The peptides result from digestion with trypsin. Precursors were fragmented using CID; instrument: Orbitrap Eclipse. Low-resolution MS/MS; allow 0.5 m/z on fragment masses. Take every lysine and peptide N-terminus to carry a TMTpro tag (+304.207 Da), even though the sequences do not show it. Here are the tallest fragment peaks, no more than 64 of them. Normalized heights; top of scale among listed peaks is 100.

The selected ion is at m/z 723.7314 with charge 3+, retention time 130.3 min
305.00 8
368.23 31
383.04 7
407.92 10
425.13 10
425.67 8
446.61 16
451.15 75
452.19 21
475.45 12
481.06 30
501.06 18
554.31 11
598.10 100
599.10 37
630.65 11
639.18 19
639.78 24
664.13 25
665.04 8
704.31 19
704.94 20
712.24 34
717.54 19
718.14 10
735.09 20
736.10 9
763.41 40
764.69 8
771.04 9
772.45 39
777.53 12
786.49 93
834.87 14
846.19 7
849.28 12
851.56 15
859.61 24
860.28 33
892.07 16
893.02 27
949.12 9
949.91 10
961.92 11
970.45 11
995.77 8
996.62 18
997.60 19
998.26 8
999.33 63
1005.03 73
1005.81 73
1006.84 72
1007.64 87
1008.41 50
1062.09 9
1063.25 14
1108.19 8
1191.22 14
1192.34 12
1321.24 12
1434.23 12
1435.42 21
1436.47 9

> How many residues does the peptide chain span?
Residue count: 13.

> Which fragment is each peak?
451.15 = y1, 598.10 = y2, 735.09 = y3, 368.23 = y3 2+, 849.28 = y4, 425.13 = y4 2+, 554.31 = y6 2+, 639.18 = y8 2+, 834.87 = y11 2+, 501.06 = b2, 664.13 = b3, 763.41 = b4, 949.12 = b6, 475.45 = b6 2+, 786.49 = b11 2+, 860.28 = b12 2+, 452.19 = y1 iso1, 599.10 = y2 iso1, 665.04 = b3 iso1, 736.10 = y3 iso1

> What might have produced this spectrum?
PVYVEGLEENHFK - 99%

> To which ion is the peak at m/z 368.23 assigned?
The signal at m/z 368.23 corresponds to y3 2+, namely the last 3 residues (HFK), charge 2+.

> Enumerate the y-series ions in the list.
y1, y2, y3, y4, y6, y8 and y11.

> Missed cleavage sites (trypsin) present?
Zero.